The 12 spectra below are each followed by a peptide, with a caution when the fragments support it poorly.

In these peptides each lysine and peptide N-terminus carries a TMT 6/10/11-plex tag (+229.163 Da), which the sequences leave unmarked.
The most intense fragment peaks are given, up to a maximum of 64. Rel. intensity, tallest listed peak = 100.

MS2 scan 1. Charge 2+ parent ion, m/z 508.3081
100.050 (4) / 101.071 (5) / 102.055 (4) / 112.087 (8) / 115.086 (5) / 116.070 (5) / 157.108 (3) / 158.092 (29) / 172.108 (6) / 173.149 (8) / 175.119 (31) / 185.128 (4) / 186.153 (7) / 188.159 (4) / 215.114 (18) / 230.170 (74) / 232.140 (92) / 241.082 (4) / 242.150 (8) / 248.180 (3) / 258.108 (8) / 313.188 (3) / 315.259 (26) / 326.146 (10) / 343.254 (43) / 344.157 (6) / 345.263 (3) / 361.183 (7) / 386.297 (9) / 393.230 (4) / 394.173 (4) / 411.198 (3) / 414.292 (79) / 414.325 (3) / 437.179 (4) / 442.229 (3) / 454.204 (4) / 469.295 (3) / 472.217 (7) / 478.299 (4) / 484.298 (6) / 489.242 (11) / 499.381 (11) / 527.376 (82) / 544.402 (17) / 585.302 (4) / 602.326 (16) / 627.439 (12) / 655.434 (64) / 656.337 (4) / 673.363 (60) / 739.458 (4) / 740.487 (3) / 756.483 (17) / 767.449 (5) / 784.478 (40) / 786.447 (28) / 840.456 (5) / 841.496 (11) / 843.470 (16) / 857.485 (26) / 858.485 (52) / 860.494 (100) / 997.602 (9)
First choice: LALQEGR
P(correct): 0.95
Interpreted peaks: Imm-Q at 101.071; Imm-E at 102.055; Imm-R-NH3 at 112.087; y1-H2O at 157.108; y1-NH3 at 158.092; y1 at 175.119; internal AL at 185.128; y2-NH3 at 215.114; intact tag at 230.170; y2 at 232.140; internal LQ at 242.150; internal QE at 258.108; internal ALQ at 313.188; a1 at 315.259; b1 at 343.254; y3-NH3 at 344.157; y3 at 361.183; a2 at 386.297; b2 at 414.292; internal ALQE at 442.229; y4-NH3 at 472.217; y4 at 489.242; a3 at 499.381; b3 at 527.376; y5-NH3 at 585.302; y5 at 602.326; a4 at 627.439; b4 at 655.434; y6-NH3 at 656.337; y6 at 673.363; a5 at 756.483; b5-NH3 at 767.449; b5 at 784.478; b6 at 841.496

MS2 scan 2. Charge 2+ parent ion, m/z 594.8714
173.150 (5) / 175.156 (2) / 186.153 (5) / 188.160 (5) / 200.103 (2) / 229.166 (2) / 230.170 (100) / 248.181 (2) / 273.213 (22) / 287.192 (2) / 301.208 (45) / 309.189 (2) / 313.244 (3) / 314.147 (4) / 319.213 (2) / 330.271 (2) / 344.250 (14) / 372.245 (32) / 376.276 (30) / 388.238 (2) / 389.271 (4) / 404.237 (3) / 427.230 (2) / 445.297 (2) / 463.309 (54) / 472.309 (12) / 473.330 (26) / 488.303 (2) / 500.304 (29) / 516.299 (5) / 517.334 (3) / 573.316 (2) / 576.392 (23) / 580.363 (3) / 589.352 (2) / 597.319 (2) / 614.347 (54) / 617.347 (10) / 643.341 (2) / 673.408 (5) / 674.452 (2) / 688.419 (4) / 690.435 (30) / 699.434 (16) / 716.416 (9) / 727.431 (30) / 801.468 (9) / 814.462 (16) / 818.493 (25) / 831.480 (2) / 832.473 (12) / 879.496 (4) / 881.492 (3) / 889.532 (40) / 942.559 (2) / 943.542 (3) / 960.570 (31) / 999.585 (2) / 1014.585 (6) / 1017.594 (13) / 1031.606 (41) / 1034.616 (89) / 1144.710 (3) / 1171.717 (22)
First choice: GTQTVPK
P(correct): 0.55
Interpreted peaks: intact tag at 230.170; b1 at 287.192; y1 at 376.276; b2 at 388.238; y2 at 473.330; a3 at 488.303; b3 at 516.299; a4 at 589.352; b4 at 617.347; a5 at 688.419; b5 at 716.416

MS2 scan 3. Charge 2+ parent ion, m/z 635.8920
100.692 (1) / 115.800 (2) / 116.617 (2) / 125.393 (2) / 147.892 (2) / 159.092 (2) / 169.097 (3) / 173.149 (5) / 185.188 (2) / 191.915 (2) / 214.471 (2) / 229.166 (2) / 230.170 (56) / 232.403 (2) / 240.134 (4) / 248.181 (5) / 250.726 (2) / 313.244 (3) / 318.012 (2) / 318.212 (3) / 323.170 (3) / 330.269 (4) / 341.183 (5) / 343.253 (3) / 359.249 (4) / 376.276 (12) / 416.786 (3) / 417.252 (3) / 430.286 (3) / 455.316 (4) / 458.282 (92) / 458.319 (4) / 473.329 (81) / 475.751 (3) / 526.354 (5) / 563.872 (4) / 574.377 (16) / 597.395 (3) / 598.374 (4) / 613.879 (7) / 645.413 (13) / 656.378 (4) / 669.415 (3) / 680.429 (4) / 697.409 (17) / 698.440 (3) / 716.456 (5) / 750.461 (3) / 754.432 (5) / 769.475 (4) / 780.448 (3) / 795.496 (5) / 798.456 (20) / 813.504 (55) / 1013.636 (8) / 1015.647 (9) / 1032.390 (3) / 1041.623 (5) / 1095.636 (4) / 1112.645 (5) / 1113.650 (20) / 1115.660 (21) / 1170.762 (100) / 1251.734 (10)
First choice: DLPATAPK
P(correct): 0.35
Interpreted peaks: internal PA at 169.097; intact tag at 230.170; internal PATA at 341.183; y1-NH3 at 359.249; y1 at 376.276; a2 at 430.286; y2-H2O at 455.316; b2 at 458.282; y2 at 473.329; y3-H2O at 526.354; y4 at 645.413; y5-H2O at 698.440; y5 at 716.456; b6-H2O at 780.448; y6-H2O at 795.496; b6 at 798.456; y6 at 813.504

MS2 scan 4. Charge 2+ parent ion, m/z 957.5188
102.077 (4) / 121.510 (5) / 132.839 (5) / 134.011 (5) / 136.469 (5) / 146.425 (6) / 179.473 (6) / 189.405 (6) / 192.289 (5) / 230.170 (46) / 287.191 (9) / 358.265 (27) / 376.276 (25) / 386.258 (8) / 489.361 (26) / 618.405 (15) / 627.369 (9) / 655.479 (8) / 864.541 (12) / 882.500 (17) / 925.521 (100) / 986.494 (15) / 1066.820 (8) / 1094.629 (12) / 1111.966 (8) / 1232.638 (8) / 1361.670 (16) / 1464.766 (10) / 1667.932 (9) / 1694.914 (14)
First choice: GVGM[+15.9949]ETTEFVELK
P(correct): 0.98
Interpreted peaks: intact tag at 230.170; b1 at 287.191; a2 at 358.265; y1 at 376.276; b2 at 386.258; y2 at 489.361; y3 at 618.405; y5 at 864.541; precursor-CH4SO 2+ at 925.521; b8-CH4SO at 986.494; y7 at 1094.629; b10-CH4SO at 1232.638; b11-CH4SO at 1361.670

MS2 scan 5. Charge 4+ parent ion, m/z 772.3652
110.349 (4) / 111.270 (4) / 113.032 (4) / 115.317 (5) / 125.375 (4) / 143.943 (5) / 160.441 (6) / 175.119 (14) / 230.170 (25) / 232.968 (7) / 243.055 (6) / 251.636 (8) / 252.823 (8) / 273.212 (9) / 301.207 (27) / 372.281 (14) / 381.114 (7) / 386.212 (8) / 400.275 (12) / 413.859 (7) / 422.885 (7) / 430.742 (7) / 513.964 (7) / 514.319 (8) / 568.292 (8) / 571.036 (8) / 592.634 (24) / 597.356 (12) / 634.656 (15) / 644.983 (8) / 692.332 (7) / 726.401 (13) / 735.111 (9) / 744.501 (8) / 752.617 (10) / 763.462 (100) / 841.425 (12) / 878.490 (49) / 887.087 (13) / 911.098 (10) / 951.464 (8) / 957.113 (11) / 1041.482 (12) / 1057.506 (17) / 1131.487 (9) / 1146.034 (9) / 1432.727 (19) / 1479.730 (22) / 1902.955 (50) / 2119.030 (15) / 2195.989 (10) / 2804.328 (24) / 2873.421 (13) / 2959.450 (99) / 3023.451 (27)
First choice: AVGGM[+15.9949]EDTDTM[+15.9949]ERPENVDDSGSKR
P(correct): 0.90
Interpreted peaks: y1 at 175.119; intact tag at 230.170; a1 at 273.212; b1 at 301.207; a2 at 372.281; b2 at 400.275; y6-H2O 2+ at 430.742; b4 at 514.319; b5-CH4SO at 597.356; b6-CH4SO at 726.401; y5 at 763.462; b7-CH4SO at 841.425; y6 at 878.490; b9-CH4SO at 1057.506; y11 at 1432.727

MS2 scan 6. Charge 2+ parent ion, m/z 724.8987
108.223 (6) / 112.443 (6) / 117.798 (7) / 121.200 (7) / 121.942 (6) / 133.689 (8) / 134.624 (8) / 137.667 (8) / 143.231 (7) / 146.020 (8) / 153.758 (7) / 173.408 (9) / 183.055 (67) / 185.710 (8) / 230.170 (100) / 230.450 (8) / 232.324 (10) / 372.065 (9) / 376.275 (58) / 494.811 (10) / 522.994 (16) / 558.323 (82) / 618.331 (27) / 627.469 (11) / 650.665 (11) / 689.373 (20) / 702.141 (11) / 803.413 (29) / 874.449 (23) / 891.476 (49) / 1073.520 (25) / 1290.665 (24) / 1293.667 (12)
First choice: unidentified

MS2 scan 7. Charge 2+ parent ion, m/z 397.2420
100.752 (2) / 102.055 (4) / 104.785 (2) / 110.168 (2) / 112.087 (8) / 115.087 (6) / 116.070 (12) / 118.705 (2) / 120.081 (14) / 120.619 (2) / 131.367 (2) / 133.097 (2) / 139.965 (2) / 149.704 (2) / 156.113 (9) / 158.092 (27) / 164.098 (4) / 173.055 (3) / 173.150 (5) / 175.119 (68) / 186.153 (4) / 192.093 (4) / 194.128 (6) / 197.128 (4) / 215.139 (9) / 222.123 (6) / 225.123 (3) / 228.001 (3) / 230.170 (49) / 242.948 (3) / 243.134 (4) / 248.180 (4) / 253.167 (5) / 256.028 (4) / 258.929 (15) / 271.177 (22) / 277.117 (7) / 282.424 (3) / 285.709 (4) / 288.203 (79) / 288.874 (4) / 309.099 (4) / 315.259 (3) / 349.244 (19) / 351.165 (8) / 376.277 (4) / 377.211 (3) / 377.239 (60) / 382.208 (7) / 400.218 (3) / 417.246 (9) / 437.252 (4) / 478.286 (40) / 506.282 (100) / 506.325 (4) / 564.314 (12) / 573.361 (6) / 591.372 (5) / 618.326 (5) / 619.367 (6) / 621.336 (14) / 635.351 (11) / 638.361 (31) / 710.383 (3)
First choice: no peptide assigned

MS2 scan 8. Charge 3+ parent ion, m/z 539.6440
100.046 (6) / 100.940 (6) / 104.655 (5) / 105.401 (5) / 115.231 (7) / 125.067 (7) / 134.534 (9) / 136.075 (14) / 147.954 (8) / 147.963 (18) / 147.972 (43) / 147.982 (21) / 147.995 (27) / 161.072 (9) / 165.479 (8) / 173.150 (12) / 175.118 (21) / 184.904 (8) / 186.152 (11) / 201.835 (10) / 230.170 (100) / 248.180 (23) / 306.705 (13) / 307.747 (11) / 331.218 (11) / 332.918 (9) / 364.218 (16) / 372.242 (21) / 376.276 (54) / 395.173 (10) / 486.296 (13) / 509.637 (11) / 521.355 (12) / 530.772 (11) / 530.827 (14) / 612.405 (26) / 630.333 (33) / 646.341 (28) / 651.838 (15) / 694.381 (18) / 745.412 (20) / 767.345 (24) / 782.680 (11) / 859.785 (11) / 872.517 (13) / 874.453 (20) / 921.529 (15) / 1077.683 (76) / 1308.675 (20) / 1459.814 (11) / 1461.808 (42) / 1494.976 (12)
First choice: TWEVENPRK
P(correct): 0.85
Interpreted peaks: intact tag at 230.170; y3-NH3 2+ at 306.705; b1 at 331.218; y4 2+ at 372.242; y1 at 376.276; y6 2+ at 486.296; y3-NH3 at 612.405; b3 at 646.341; b4 at 745.412; y5 at 872.517; b5 at 874.453

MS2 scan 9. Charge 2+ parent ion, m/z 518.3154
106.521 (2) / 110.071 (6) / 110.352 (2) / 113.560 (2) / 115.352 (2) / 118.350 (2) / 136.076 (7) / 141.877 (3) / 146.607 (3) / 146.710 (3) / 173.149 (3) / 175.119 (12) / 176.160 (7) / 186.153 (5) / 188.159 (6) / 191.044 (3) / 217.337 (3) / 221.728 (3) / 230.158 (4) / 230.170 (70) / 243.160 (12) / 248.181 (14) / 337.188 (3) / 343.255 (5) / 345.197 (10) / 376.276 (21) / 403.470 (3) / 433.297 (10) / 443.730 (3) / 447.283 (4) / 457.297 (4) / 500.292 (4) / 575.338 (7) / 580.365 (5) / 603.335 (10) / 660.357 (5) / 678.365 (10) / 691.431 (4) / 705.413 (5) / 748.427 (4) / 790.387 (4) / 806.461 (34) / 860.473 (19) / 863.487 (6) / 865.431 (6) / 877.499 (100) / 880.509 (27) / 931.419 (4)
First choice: no reliable match

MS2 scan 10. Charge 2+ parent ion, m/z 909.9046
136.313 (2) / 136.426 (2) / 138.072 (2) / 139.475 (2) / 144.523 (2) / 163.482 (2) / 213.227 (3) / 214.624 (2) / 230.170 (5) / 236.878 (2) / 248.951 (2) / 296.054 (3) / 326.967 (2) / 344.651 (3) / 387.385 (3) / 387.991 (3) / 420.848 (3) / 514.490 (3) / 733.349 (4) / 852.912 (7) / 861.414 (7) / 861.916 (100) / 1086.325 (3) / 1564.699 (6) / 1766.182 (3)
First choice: none found

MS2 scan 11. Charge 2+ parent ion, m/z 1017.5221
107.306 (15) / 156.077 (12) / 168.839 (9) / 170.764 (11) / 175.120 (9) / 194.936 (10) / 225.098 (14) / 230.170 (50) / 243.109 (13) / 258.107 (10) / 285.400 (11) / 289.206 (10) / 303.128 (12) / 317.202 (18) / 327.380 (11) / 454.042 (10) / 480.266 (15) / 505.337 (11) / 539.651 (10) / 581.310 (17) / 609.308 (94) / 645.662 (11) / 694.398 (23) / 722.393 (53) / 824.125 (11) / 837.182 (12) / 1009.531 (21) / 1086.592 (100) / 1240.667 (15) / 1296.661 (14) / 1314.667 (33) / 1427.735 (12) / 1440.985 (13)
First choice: no peptide assigned

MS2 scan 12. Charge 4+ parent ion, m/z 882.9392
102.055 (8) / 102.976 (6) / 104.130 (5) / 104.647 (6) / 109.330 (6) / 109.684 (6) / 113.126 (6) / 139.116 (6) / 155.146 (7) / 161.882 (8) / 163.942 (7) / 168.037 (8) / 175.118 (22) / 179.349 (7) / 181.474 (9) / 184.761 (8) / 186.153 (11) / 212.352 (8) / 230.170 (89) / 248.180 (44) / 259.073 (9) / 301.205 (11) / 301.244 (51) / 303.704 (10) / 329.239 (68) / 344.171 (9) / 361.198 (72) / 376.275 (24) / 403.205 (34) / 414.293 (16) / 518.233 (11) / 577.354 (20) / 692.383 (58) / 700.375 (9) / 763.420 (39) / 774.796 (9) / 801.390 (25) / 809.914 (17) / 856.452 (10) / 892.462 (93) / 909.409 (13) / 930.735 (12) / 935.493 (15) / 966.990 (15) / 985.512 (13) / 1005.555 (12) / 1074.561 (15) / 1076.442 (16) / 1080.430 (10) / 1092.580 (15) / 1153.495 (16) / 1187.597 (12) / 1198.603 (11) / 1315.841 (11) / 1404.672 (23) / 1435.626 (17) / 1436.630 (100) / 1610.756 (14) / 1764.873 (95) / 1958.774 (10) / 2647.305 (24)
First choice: no reliable match

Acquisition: The sample derives from Canis lupus familiaris. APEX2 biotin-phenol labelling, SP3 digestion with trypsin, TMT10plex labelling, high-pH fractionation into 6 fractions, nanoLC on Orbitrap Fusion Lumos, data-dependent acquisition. The sample was digested using trypsin. MS instrument: Orbitrap Fusion Lumos.